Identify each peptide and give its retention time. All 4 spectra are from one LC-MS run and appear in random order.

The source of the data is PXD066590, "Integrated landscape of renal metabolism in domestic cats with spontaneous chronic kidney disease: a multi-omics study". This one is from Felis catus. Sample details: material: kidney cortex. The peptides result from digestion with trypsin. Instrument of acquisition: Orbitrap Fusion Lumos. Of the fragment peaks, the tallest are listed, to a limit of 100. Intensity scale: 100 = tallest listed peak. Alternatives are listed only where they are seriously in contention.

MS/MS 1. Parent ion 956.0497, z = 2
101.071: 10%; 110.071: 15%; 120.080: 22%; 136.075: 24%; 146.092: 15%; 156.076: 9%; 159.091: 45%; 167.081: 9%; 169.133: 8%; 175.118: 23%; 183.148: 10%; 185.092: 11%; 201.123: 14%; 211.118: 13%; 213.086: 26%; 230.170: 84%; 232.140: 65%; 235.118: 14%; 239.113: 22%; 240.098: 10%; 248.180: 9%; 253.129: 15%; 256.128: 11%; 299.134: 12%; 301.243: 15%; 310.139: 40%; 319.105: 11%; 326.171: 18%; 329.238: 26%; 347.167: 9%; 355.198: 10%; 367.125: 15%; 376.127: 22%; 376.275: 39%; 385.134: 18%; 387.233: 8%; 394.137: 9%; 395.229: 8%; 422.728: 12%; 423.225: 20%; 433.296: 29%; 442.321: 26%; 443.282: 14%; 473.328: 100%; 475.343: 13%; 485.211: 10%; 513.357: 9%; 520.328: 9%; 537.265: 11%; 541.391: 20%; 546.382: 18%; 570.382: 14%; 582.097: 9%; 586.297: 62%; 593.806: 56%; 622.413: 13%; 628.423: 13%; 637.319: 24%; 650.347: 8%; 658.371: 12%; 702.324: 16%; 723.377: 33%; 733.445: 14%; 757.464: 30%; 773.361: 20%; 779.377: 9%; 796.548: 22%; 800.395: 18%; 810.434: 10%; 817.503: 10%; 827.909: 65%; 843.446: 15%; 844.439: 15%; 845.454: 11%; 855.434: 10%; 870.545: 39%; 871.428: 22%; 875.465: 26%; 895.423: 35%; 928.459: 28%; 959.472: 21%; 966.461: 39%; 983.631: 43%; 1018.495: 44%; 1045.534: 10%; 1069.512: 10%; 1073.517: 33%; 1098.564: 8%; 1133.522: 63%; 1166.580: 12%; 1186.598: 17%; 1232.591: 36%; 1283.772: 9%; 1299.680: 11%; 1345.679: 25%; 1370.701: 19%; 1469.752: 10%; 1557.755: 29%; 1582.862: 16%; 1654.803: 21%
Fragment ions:
mz,ion
175.12,y1
232.14,y2
347.17,y3
928.46,y8
1370.70,y12
1582.86,y14
329.24,b1
442.32,b2
541.39,b3
628.42,b4
757.46,b5
870.55,b6
983.63,b7
301.24,a1
101.07,imm(Q)
159.09,imm(W)
230.17,whole tag
Matches: {"[TMT6plex]-VLVSELIPWAVQN[Deamidated]GR": "near certain"}
RT: 158.5 min

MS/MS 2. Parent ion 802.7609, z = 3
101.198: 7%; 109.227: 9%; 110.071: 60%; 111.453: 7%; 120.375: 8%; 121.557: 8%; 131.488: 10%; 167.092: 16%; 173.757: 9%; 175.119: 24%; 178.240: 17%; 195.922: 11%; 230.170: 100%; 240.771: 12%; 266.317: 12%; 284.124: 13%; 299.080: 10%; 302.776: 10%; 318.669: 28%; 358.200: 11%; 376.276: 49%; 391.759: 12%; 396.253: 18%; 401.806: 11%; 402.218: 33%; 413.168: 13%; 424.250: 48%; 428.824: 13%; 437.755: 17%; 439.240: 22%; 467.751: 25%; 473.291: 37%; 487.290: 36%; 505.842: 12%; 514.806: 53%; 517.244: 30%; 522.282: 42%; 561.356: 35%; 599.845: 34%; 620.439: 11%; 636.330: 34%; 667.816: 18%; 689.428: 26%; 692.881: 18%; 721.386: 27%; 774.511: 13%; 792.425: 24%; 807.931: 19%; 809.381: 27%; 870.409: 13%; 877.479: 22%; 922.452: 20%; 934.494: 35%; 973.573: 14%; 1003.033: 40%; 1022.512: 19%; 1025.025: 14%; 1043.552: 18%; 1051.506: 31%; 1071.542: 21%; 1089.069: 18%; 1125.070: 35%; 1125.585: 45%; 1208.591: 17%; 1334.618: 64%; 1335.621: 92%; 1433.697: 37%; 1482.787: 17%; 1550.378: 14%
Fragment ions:
mz,ion
376.28,y1
561.36,y3
721.39,y4
792.43,y5
1022.51,y7
1208.59,y8
1433.70,y11
1003.03,y14(2+)
402.22,b2
517.24,b3
437.76,b4(2+)
973.57,b5
487.29,b5(2+)
599.85,b8(2+)
692.88,b9(2+)
807.93,b11(2+)
230.17,whole tag
Matches: {"[TMT6plex]-GN[Deamidated]DK[TMT6plex]VPGAWTEAC[Carbamidomethyl]GQK[TMT6plex]": "near certain"}
RT: 71.6 min

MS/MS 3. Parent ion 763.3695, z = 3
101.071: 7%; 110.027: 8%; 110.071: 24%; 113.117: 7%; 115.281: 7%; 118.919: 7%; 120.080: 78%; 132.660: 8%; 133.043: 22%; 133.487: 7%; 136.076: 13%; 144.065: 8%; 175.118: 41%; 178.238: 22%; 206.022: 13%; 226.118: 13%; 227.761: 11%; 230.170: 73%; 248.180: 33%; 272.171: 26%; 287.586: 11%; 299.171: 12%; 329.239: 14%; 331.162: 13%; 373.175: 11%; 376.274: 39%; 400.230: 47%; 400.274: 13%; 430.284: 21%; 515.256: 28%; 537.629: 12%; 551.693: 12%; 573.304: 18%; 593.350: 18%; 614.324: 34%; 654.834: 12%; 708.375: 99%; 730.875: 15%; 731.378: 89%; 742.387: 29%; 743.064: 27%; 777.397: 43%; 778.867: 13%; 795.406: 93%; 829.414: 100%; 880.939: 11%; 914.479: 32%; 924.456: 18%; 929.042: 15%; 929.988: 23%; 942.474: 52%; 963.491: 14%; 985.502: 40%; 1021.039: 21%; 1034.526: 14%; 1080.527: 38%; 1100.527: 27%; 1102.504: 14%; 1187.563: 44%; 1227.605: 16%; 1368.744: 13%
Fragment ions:
mz,ion
175.12,y1
272.17,y2
400.23,y3
515.26,y4
614.32,y5
742.39,y6
829.41,y7
985.50,y9
329.24,b1
430.28,b2
593.35,b3
708.38,b4
795.41,b5
942.47,b6
1102.50,b7
777.40,b5-H2O
924.46,b6-H2O
914.48,a6
226.12,int QP
101.07,imm(Q)
120.08,imm(F)
133.04,imm(C(cam))
136.08,imm(Y)
230.17,whole tag
Matches: {"[TMT6plex]-VTYDSFC[Carbamidomethyl]SNGVSQVDQPR": "very likely"}
RT: 99.1 min

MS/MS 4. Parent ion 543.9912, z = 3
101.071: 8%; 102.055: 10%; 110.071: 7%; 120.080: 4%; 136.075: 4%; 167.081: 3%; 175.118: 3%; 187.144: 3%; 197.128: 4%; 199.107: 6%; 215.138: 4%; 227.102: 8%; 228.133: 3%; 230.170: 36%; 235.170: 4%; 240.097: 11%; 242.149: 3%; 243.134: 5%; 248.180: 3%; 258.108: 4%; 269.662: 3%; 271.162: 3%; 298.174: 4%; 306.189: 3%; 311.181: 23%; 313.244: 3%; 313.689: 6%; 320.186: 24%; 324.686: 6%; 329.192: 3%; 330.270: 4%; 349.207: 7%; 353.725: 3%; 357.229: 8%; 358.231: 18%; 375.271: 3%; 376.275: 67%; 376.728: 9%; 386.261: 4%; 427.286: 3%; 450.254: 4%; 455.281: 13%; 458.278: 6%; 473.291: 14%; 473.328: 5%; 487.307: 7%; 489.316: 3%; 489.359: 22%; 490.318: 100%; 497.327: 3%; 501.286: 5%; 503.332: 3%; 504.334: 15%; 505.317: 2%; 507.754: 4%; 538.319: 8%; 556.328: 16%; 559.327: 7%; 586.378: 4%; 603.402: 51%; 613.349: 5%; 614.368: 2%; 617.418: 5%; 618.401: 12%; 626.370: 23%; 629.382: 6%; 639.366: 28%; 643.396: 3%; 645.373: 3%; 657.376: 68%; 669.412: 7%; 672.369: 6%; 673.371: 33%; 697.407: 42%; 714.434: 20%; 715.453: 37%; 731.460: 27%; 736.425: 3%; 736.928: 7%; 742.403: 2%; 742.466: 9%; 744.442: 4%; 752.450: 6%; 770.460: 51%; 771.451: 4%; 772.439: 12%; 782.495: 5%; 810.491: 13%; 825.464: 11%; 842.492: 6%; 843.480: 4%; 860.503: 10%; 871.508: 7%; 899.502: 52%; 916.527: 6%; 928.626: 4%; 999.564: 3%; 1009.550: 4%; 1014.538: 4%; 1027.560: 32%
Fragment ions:
mz,ion
376.28,y1
490.32,y2
603.40,y3
731.46,y4
860.50,y5
455.28,b2
556.33,b3
657.38,b4
770.46,b5
899.50,b6
1027.56,b7
473.29,y2-NH3
586.38,y3-NH3
714.43,y4-NH3
842.49,y5-H2O
843.48,y5-NH3
639.37,b4-H2O
752.45,b5-H2O
1009.55,b7-H2O
427.29,a2
629.38,a4
742.47,a5
871.51,a6
999.56,a7
538.32,prec-NH3(3+)
187.14,int TL-CO
197.13,int TL-H2O
215.14,int TL
228.13,int LN
240.10,int EQ-H2O
242.15,int QL
243.13,int LE
258.11,int EQ
101.07,imm(Q)
102.06,imm(E)
230.17,whole tag
Matches: {"[TMT6plex]-PQTTLEQLNK[TMT6plex]": "near certain"}
RT: 73.1 min